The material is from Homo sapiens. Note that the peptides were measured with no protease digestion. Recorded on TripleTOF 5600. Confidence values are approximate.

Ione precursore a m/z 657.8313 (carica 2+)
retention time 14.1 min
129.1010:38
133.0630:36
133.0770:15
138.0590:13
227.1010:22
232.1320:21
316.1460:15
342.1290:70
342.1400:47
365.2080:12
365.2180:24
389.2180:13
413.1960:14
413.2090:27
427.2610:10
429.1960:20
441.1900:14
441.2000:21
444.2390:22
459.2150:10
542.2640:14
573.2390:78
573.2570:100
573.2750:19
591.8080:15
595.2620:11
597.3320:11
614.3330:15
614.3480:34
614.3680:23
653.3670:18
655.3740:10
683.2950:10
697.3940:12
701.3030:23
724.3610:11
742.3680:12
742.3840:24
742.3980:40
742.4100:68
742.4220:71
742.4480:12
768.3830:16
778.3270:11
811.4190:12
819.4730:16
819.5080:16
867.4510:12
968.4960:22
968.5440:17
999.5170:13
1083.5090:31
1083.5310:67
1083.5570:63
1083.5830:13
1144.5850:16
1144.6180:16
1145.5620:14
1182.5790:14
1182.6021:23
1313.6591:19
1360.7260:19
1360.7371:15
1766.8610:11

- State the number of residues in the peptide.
  It has 12 residues.

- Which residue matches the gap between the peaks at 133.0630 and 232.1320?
  That is a gap of 99.0690, so it matches valine (V) (residue mass 99.0684).

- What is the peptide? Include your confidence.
  #1 DSIKGLQPEDVN (very high, 99%)

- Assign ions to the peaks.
  m/z 573.2570: y5
m/z 342.1290: internal PED
m/z 742.4100: b7
m/z 1083.5310: b10
m/z 133.0630: y1
m/z 614.3480: b6
m/z 701.3030: y6
m/z 1182.6021: b11
m/z 444.2390: b4
m/z 968.4960: b9
m/z 232.1320: y2
m/z 441.2000: internal PEDV
m/z 316.1460: b3
m/z 591.8080: b11++
m/z 542.2640: b10++
m/z 999.5170: y9
m/z 597.3320: b6-NH3
m/z 683.2950: y6-H2O
m/z 427.2610: internal KGLQ

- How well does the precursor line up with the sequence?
  The calculated m/z equals 657.8304; accordingly, the error equals +1.3 ppm.

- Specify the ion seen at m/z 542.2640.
  The signal at m/z 542.2640 corresponds to b10++, namely the first 10 residues (DSIKGLQPED), charge 2+.

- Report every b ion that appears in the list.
  b3, b4, b6, b7, b9, b10 and b11.

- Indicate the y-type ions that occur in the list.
  y1, y2, y5, y6 and y9.